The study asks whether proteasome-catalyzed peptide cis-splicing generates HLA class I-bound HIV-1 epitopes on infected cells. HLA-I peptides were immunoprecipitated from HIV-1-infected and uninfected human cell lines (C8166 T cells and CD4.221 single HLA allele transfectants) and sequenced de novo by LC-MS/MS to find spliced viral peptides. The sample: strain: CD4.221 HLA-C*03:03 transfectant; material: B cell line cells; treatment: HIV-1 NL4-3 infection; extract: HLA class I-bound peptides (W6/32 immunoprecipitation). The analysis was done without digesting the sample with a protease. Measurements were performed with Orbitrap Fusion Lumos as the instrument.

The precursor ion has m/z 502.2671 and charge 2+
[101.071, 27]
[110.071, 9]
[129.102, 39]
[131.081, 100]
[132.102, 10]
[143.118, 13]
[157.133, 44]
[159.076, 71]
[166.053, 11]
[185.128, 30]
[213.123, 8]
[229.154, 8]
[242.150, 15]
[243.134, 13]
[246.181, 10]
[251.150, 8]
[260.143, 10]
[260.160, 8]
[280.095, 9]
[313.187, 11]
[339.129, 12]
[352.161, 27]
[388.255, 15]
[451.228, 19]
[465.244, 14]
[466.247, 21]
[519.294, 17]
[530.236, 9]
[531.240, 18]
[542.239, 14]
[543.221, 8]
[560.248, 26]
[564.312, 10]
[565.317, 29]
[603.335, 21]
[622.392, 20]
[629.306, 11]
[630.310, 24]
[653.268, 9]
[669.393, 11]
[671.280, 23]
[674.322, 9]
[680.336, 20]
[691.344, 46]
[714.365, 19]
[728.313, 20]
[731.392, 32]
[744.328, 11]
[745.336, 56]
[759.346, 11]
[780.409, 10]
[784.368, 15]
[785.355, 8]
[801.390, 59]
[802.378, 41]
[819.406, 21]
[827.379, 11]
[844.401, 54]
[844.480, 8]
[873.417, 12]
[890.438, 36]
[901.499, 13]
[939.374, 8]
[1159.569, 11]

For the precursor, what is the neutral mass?
In daltons, 1002.520, from (m/z − 1.00728) × 2.

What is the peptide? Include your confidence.
LAQGDMKQL (confidence 99%)

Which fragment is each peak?
y1+ 132.10, y2+ 260.16, y3+ 388.26, y4+ 519.29, y6+ 691.34, y7+ 819.41, y8+ 890.44, b2+ 185.13, b3+ 313.19, y2-H2O+ 242.15, y2-NH3+ 243.13, y6-NH3+ 674.32, y7-H2O+ 801.39, y7-NH3+ 802.38, y8-NH3+ 873.42, a2+ 157.13, immonium Q 101.07

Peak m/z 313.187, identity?
The ion b3+ gives the peak at m/z 313.187; it corresponds to the first 3 residues (LAQ), charge 1+.

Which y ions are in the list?
y1, y2, y3, y4, y6, y7 and y8.

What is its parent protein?
Nuclear factor NF-kappa-B p105 subunit (NFKB1, P19838), residues 803 to 811.

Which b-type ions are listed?
b2 and b3.